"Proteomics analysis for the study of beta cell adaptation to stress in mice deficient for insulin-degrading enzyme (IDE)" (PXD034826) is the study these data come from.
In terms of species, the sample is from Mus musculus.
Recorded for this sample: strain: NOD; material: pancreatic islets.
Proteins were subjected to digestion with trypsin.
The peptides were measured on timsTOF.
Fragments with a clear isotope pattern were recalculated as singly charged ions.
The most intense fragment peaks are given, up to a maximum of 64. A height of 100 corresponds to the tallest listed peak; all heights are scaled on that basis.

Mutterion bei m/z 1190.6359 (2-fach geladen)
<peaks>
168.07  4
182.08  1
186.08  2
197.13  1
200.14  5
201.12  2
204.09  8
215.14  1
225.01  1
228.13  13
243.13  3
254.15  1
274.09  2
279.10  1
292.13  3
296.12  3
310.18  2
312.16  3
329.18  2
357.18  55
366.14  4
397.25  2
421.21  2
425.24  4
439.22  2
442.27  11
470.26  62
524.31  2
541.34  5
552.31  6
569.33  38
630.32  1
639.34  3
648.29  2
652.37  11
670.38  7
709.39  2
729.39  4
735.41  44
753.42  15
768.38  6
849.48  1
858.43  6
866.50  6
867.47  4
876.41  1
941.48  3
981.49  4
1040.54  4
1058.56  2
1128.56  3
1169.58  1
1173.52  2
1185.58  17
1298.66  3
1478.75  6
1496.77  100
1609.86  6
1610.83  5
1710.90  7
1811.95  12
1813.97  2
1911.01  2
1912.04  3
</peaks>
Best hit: (cam)-LGEIVTTIPTIGFNVETVEYK
Assignment confidence: 0.75
Peaks accounted for: internal TI-H2O (197.13) | a2 (200.14) | internal VT (201.12) | internal TI (215.14) | b2 (228.13) | internal EI (243.13) | y2 (310.18) | a3 (329.18) | b3 (357.18) | y3-H2O (421.21) | y3 (439.22) | a4 (442.27) | b4 (470.26) | a5 (541.34) | b5 (569.33) | y5 (639.34) | b6-H2O (652.37) | b6 (670.38) | b7-H2O (753.42) | y6 (768.38) | b8-H2O (866.50) | y8 (981.49) | y9 (1128.56) | y10 (1185.58) | y11 (1298.66) | y13-H2O (1478.75) | y13 (1496.77) | y14 (1609.86) | y15 (1710.90) | y16 (1811.95) | y17 (1911.01)